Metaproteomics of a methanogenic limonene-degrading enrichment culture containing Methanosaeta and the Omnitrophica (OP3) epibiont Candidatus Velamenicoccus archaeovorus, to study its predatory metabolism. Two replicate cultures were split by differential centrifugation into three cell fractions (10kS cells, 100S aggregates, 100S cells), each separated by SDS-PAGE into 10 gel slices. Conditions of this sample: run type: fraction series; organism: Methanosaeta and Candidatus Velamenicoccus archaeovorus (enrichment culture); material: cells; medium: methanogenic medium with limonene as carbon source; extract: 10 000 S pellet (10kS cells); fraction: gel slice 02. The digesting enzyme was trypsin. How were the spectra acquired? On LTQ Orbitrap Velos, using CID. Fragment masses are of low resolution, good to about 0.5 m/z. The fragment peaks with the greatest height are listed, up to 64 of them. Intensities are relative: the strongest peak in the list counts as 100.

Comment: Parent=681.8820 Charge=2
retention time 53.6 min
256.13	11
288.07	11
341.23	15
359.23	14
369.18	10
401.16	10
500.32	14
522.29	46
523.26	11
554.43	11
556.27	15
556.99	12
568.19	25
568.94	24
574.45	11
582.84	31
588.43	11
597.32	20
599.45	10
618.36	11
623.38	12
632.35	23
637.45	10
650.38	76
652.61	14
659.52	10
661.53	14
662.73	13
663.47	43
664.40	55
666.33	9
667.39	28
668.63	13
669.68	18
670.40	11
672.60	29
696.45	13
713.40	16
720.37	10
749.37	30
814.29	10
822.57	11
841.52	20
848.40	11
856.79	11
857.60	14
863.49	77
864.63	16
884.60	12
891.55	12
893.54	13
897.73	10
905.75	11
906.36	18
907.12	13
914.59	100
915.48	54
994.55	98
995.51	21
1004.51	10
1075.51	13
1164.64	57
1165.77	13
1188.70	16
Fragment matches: y(2) 288.07; y(3) 359.23; y(4) 522.29; y(5) 650.38; y(6) 749.37; y(7) 863.49; y(8) 994.55; y(9)^2 554.43; y(10) 1164.64; y(10)^2 582.84; b(3) 256.13; b(4) 369.18; b(5) 500.32; b(7) 713.40; b(8) 841.52; b(9) 1004.51; b(10) 1075.51; b(11) 1188.70; b(6)-17 597.32; b(7)-17 696.45; a(4) or y(3)-18 341.23; y(5)-18 or y(11)^2 632.35; y(4) isotope 523.26; y(7) isotope 864.63; y(8) isotope 995.51; y(10) isotope 1165.77
Potential peptides: {"VVGLMNVQYAIR": "near certain, 99%"}
Modified residues: none; Formula: C61H103N17O16S; Theoretical neutral mass: 1361.7489 Da; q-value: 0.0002; Order taken from the database: none